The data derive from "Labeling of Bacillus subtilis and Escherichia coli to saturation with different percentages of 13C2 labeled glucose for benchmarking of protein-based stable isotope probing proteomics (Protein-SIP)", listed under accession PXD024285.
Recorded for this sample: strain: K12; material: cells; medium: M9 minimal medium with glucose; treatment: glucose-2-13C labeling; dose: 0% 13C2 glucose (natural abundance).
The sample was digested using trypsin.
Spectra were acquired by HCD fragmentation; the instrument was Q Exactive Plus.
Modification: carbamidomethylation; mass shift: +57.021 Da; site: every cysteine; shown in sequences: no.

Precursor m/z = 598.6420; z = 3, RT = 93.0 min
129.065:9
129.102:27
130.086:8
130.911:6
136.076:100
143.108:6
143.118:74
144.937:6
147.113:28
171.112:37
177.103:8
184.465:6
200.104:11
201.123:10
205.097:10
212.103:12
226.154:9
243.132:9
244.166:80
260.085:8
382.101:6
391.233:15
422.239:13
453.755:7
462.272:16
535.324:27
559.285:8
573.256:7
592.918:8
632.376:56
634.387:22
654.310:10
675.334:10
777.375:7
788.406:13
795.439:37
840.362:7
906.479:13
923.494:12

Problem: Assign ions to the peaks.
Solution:
y1-H2O	129.102
y1-NH3	130.086
Y immonium	136.076
a2	143.118
y1	147.113
b2	171.112
internal-AQ	200.104
internal-SL	201.123
y2-H2O	226.154
internal-LE	243.132
y2	244.166
internal-GDS	260.085
y3	391.233
y4	462.272
y6	632.376
b7-H2O	654.310
y7	795.439
y8-NH3	906.479
y8	923.494

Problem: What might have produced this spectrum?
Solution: AVGDSLEAQQYGIAFPK
Reliability: confident, 99%

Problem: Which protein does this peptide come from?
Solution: Glutamine-binding periplasmic protein (glnH, P0AEQ5, Escherichia coli), residues 197 to 213.

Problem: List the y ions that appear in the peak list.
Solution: y1, y2, y3, y4, y6, y7 and y8.

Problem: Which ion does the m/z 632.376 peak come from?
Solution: The ion y6 accounts for m/z 632.376: the last 6 residues (GIAFPK), charge 1+.